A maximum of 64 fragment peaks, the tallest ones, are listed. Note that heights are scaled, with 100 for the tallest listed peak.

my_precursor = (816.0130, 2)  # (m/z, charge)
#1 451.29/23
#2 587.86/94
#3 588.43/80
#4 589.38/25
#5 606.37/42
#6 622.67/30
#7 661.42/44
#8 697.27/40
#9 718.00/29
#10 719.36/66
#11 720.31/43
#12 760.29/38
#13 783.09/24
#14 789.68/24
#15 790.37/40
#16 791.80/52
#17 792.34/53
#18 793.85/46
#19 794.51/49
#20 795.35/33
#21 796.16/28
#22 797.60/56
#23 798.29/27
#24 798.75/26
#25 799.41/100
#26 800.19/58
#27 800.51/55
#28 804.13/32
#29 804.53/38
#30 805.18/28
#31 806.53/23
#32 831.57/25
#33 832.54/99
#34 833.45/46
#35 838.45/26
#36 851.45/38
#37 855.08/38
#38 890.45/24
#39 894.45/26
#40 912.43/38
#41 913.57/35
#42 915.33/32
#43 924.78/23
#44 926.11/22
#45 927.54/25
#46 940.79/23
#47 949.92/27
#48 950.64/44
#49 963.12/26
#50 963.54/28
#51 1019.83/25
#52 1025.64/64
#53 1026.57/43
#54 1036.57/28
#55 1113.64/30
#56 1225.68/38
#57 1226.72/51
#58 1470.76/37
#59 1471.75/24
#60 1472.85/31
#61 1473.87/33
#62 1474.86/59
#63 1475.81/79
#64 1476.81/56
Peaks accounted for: 589.38 -> y5; 799.41 -> y7; 912.43 -> y8; 1025.64 -> y9; 1225.68 -> y11; 606.37 -> b3; 719.36 -> b4; 832.54 -> b5; 1113.64 -> b8; 588.43 -> b3-H2O; 804.53 -> a5; 833.45 -> b5 iso1; 1026.57 -> y9 iso1
First choice: [TMTpro]-TTVILPLAPFVR
Confidence in the match: very strong
Error: -1.7 ppm
Bond coverage: 6 of 11
Measured neutral mass: 1630.011 Da
Order not shown by the fragments: T2-V3, P6-L7, P9-R12

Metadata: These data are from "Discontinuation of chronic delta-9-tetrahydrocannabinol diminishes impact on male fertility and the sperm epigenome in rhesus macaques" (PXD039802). Derived from Macaca mulatta. The sample: run type: fraction series; material: seminal fluid; mixed conditions: pre-THC, moderate THC, heavy THC and post-discontinuation samples plus pooled reference. Proteins were cut into peptides with trypsin. Spectra were acquired on Orbitrap Fusion. Fragment m/z values are accurate only to about 0.5.